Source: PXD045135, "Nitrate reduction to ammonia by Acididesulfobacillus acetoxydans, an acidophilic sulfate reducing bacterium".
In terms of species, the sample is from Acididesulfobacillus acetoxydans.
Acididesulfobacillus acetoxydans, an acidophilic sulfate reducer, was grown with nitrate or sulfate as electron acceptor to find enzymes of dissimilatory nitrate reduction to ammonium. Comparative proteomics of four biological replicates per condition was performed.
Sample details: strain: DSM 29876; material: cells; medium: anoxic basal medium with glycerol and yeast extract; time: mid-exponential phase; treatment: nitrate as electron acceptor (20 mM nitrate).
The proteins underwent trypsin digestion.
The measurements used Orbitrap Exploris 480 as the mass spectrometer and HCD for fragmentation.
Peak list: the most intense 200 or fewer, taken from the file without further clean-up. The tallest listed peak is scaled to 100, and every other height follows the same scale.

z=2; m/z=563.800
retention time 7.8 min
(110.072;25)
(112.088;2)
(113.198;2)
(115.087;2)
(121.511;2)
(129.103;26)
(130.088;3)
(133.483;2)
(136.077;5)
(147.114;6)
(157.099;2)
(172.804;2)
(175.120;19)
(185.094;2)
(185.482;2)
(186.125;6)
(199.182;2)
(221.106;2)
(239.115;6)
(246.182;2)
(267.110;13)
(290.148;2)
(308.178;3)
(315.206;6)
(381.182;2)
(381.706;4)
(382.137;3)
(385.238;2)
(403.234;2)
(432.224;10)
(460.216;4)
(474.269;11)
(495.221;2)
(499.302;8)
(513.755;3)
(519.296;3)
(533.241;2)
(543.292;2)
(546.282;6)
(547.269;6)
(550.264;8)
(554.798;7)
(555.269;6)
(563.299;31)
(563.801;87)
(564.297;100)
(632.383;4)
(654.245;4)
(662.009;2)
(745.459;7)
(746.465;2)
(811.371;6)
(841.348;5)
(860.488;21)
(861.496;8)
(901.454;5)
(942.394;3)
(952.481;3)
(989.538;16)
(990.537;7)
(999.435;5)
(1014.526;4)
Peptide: HEDLLKTDR, probability 99%
Mods: none | Formula: C47H79N15O17 | Theoretical neutral mass: 1125.5778 Da | Share of listed intensity explained: 61% | Order not shown by the fragments: K6-T7
Peak annotations: 110.072 imm H, 112.088 imm R-NH3, 175.120 y1+, 239.115 a2+, 267.110 b2+, 290.148 y2+, 308.178 y5-NH3++, 382.137 b3+, 495.221 b4+, 519.296 y4+, 554.798 parent-H2O++, 563.801 parent++, 564.297 parent++ M+1, 632.383 y5+, 745.459 y6+, 746.465 y6+ M+1, 860.488 y7+, 861.496 y7+ M+1, 952.481 b8+, 989.538 y8+, 990.537 y8+ M+1